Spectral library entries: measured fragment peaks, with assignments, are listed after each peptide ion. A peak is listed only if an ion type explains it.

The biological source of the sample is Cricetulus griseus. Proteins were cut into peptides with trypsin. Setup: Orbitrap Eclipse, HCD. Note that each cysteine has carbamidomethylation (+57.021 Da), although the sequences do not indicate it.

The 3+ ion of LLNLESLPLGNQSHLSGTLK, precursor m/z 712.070
183.149 4 int(LP-CO)
199.181 25 a2
200.140 11 int(LN-CO)
201.124 5 y4-NH3++
211.144 3 int(LP)
215.139 2 int(TL)
227.176 15 b2
228.135 15 int(LN)
243.134 3 int(LE)
312.156 4 int(LES-H2O)
330.166 3 int(LES)
341.219 23 b3
357.178 6 int(NLE)
426.309 3 a4
444.210 3 int(NLES)
454.303 4 b4
470.262 3 int(LNLE)
505.299 6 y5
571.303 8 y11++
618.384 3 y6
627.846 4 y12++
667.366 7 y13-H2O++
667.862 9 y13-NH3++
676.372 100 y13++
706.398 3 precursor-NH3+++
732.914 15 y14++
755.444 4 y7
776.429 18 y15++
831.946 8 y16-H2O++
840.951 19 y16++
842.474 5 y8
897.493 9 y17++
946.005 3 y18-NH3++
954.514 13 y18++
970.534 3 y9
1084.575 3 y10
1141.597 13 y11
1254.681 3 y12
1351.734 29 y13
Conf.: 0.99

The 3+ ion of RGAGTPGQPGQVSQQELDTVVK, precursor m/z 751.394
173.129 3 y3++
216.098 3 int(SQ)
226.119 2 int(QP)
246.182 6 y2
283.141 35 int(PGQ)
345.250 2 y3
363.189 2 b8++
382.210 6 int(PGQV)
415.242 2 a5
425.226 2 b5-H2O
443.237 25 b5
446.298 7 y4
504.256 5 b11++
553.790 8 b12++
561.326 6 y5
597.309 10 b7
614.337 3 y11-H2O++
674.410 6 y6
697.375 18 a8
707.361 2 b8-H2O
725.370 100 b8
755.401 2 y14-H2O++
755.894 7 y14-NH3++
764.405 27 y14++
803.452 11 y7
879.444 9 b10
914.485 4 y8-NH3
931.510 13 y8
979.506 2 a11
1007.503 17 b11
1042.545 4 y9-NH3
1059.569 7 y9
1078.576 3 a12
1106.570 8 b12
1128.584 2 y10-H2O
1129.579 4 y10-NH3
1146.601 38 y10
1193.602 3 b13
1245.669 15 y11
1373.727 2 y12
1430.751 3 y13
1527.800 7 y14
Conf.: 0.99